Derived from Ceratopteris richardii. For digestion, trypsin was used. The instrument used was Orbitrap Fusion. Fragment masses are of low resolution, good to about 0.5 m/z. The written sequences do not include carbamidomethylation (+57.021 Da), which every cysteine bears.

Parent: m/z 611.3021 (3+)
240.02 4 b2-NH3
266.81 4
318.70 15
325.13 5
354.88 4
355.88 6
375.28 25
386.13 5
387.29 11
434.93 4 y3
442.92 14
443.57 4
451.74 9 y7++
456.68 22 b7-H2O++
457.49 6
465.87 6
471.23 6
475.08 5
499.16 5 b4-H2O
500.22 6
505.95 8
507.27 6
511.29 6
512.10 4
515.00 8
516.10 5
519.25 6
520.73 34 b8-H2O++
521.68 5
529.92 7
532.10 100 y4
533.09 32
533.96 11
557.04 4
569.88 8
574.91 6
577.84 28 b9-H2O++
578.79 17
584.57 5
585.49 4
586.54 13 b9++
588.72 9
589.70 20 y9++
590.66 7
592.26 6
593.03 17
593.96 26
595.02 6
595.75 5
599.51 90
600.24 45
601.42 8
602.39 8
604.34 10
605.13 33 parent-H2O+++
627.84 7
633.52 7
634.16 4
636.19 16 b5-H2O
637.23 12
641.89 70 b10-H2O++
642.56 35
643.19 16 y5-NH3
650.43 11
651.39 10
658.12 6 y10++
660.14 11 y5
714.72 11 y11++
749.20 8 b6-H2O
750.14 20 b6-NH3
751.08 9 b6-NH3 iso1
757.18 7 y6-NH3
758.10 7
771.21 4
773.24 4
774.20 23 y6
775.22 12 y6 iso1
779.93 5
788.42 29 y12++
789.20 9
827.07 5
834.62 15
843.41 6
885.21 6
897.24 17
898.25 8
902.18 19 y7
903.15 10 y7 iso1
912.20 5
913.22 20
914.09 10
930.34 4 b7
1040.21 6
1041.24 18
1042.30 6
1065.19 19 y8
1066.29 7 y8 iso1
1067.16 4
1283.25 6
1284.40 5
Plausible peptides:
* QQFLHIYQNQPCQK | 0.99
Modifications: only the fixed ones | Calculated mass: 1830.8835 Da | Error: +0.5 ppm | Share of listed intensity explained: 43% | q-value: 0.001 | Observed mass: 1830.884 Da | Order not shown by the fragments: C12-K14